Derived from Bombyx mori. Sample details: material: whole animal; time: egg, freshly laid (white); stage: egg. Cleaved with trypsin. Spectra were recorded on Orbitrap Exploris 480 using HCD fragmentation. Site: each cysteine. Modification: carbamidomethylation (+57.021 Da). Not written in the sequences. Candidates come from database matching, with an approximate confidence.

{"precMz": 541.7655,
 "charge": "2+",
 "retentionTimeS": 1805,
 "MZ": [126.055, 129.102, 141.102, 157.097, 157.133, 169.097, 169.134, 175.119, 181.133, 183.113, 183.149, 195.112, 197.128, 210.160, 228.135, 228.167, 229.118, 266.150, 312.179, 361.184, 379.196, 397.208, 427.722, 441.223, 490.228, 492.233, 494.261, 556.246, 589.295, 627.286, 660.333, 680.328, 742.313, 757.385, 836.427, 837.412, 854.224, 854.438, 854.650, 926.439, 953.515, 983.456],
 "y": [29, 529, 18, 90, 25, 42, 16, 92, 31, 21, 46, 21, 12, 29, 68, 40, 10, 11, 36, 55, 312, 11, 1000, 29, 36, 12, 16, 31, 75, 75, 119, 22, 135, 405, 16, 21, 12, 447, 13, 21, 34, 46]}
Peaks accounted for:
y1	175.119
y2	312.179
y3	441.223
y4	556.246
y5	627.286
y6	742.313
y8	926.439
y9	983.456
y9^2+	492.233
b2	157.097
b3	228.135
a2	129.102
Sequences that fit: {"VGALDADEHR": "99%"}
PTMs: none; Formula: C44H71N15O17; Cleavages seen: 9 of 9; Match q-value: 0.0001; Protein match: protein disulfide-isomerase (A0A8R1WL22); Location: 77-86; Species: Bombyx mori; Observed mass: 1081.516 Da
Probable second peptide in the scan: KVPPAVEGER, 2+, precursor 541.30. Ions: y3 361.184, y4 490.228, y5 589.295, y6 660.333, y7 757.385, y8 854.438